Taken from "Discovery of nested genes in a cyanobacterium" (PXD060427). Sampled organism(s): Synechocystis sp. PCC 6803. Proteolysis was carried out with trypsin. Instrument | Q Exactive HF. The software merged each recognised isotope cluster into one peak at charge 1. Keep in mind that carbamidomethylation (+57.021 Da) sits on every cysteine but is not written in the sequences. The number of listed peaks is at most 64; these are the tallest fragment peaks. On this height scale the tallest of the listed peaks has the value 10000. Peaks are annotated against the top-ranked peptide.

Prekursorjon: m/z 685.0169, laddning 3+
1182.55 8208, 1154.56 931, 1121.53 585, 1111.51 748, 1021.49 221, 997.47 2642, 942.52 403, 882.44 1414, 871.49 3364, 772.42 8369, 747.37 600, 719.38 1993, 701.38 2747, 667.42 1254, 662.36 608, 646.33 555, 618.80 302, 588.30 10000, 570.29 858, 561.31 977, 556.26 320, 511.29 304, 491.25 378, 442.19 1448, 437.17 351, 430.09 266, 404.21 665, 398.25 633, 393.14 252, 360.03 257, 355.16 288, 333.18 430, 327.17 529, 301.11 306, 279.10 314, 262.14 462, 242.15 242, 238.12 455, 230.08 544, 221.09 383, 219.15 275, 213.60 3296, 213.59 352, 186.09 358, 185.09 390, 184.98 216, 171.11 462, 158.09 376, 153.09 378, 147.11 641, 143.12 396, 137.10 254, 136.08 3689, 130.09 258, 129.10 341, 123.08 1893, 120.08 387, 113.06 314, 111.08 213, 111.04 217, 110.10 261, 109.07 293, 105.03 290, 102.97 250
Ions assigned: {"147.11": "y1+", "262.14": "y2+", "333.18": "y3+", "404.21": "y4+", "491.25": "y5+", "588.30": "y6+", "701.38": "y7+", "772.42": "y8+", "871.49": "y9+", "942.52": "y10+", "398.25": "b4+", "561.31": "b5+", "662.36": "b6+", "719.38": "b7+", "882.44": "b8+", "997.47": "b9+", "1111.51": "b10+", "556.26": "b10++", "1182.55": "b11+", "129.10": "y1-H2O+", "130.09": "y1-NH3+", "570.29": "y6-H2O+", "1154.56": "a11+", "143.12": "int. GL-CO", "158.09": "int. NA-CO", "171.11": "int. GL", "185.09": "int. PS", "186.09": "int. NA", "221.09": "int. GY", "230.08": "int. DN", "242.15": "int. AVA", "279.10": "int. YD", "301.11": "int. DNA", "327.17": "int. PSAA", "393.14": "int. YDN", "437.17": "int. TGYD", "442.19": "int. PSAAD", "136.08": "immonium Y"}
Assignment: ARGLYTGYDNAVALPSAADK
Conf.: near certain, 99%
Mods: none | Formula: C90H141N25O30 | Theoretical neutral mass: 2052.0276 Da | Precursor mass error: +0.6 ppm | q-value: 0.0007 | Protein: Photosystem II extrinsic protein O (psbO, P10549) | Position in protein: 190-209 | Observed mass: 2052.029 Da | Order taken from the database: A1-L4